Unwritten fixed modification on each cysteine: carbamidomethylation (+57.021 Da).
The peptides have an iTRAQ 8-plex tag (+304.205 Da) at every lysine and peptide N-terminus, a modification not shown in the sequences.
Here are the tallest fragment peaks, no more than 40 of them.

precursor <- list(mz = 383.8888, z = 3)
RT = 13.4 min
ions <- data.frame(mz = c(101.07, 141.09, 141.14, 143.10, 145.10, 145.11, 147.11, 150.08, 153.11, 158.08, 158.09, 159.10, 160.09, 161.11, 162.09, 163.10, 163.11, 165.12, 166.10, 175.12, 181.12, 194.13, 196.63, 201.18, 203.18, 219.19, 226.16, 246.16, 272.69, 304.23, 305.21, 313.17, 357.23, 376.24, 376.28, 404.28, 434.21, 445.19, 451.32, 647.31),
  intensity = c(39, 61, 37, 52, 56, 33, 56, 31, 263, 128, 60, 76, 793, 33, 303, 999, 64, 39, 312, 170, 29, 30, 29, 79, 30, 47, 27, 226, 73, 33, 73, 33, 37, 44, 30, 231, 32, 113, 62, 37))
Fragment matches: 175.12 y1 +R | 246.16 y2 +A | 647.31 y6 | 404.28 b1 +V | 158.09 y1-NH3 | 376.28 a1 | 101.07 imm. Q
Interpretation: VVSQADAR
Confidence: 99%
PTMs: only the fixed ones; Formula: C41[13C]7H84N15[15N]O16; Calculated mass: 1148.6456 Da; Mass error: -0.9 ppm; From protein: Phycocyanin beta subunit (cpcB1, B0JHB5); Position in protein: 8-15; Organism: Microcystis aeruginosa; Neutral mass: 1148.645 Da; Order not shown by the fragments: S3-D6

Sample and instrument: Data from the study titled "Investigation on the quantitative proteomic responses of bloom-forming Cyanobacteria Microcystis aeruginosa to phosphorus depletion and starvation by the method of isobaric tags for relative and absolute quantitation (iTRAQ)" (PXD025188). The biological source of the sample is Microcystis aeruginosa. The study asks how phosphorus limitation changes the proteome of the bloom-forming cyanobacterium Microcystis aeruginosa FACHB-905 and its microcystin production. Cultures were grown for 7 days at 5.4, 0.054 or 0 mg/L phosphorus, and biological replicates were combined in one 8-plex iTRAQ experiment. The runs are the 15 SCX fractions of that single labelled mixture. Conditions of this sample: strain: FACHB-905; material: cells; medium: BG-11 with varied phosphorus; time: 7 days; mixed conditions: phosphorus 5.4 mg/L (2 replicates), 0.054 mg/L (3 replicates), 0 mg/L (3 replicates); fraction: SCX fraction 5. Proteins were cut into peptides with trypsin. Fragmentation was carried out by HCD, with Q Exactive HF as the instrument.